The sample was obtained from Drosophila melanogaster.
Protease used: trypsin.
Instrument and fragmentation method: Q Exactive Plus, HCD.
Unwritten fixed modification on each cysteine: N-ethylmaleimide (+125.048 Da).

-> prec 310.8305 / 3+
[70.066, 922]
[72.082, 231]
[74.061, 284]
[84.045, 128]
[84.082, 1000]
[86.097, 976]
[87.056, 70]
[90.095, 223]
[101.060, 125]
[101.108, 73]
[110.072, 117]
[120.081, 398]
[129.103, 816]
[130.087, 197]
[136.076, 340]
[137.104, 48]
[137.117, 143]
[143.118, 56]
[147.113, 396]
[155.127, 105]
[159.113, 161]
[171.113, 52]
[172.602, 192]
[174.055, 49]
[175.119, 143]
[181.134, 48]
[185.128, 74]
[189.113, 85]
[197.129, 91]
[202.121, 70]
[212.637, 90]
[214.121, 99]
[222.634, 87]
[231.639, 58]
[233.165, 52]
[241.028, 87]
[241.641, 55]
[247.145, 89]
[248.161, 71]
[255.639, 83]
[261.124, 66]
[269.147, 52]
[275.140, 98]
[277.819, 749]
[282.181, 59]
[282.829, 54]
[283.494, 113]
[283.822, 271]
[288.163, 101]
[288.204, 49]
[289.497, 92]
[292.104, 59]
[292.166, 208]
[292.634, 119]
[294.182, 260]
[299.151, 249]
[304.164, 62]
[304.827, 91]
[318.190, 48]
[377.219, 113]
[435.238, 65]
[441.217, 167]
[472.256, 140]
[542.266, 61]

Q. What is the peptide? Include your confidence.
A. KYPTM[Oxidation]FK
Confidence: 0.99

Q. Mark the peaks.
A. 84.08 (K-NH3 immonium) | 70.07 (P immonium) | 129.10 (y1-H2O) | 120.08 (F immonium) | 147.11 (y1) | 136.08 (Y immonium) | 74.06 (y1(2+)) | 294.18 (y2) | 292.17 (b2) | 130.09 (y1-NH3) | 441.22 (y3) | 472.26 (b4-H2O) | 377.22 (y3-CH4SO) | 275.14 (b2-NH3) | 289.50 (p-CH4SO(3+)) | 304.83 (p-H2O(3+)) | 101.11 (a1) | 542.27 (y4)

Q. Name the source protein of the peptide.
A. Adenosylhomocysteinase-like 1 (AhcyL1, Q9VZX9), residues 231 to 237.

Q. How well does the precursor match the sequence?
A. The calculated m/z equals 310.8300; accordingly, the error equals +1.7 ppm.